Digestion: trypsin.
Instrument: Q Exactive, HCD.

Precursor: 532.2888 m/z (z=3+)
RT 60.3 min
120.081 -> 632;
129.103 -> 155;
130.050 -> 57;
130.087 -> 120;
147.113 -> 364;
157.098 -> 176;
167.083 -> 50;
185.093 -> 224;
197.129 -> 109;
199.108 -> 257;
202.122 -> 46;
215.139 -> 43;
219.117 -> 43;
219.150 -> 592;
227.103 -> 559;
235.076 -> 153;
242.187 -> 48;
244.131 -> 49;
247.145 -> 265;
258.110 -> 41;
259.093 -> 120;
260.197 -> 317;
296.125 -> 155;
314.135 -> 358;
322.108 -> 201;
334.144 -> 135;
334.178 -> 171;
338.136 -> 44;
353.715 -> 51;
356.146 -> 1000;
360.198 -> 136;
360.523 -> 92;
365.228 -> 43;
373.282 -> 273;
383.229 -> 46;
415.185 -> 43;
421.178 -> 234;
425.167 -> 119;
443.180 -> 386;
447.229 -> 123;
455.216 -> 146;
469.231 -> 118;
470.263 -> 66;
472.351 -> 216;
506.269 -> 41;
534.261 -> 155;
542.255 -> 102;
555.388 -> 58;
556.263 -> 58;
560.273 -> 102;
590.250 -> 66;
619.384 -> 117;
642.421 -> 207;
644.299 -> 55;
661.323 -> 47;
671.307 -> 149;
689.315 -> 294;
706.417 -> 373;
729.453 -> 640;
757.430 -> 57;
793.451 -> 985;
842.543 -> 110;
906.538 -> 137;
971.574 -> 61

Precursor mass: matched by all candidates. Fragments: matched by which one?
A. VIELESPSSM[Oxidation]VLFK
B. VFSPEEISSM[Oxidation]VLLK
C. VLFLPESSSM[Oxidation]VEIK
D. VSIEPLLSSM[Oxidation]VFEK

VFSPEEISSM[Oxidation]VLLK, candidate B. Matched fragment ions of the b and y series: 2 for A, 13 for B, 2 for C and 1 for D.

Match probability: 0.99
Annotated peaks: 147.113 is y1; 260.197 is y2; 373.282 is y3; 472.351 is y4; 619.384 is y5; 706.417 is y6; 353.715 is y6(2+); 793.451 is y7; 906.538 is y8; 247.145 is b2; 334.178 is b3; 560.273 is b5; 689.315 is b6; 129.103 is y1-H2O; 130.087 is y1-NH3; 242.187 is y2-H2O; 555.388 is y5-CH4SO; 642.421 is y6-CH4SO; 729.453 is y7-CH4SO; 842.543 is y8-CH4SO; 971.574 is y9-CH4SO; 671.307 is b6-H2O; 219.150 is a2; 661.323 is a6; 157.098 is internal SP-CO; 167.083 is internal SP-H2O; 185.093 is internal SP; 199.108 is internal PE-CO; 227.103 is internal PE; 235.076 is internal SM[Oxidation]; 259.093 is internal EE; 296.125 is internal SPE-H2O; 314.135 is internal SPE; 322.108 is internal SSM[Oxidation]; 334.144 is internal SM[Oxidation]V; 338.136 is internal PEE-H2O; 356.146 is internal PEE; 360.198 is internal M[Oxidation]VL; 421.178 is internal SSM[Oxidation]V; 443.180 is internal SPEE; 447.229 is internal SM[Oxidation]VL; 469.231 is internal PEEI; 556.263 is internal PEEIS; 120.081 is imm. F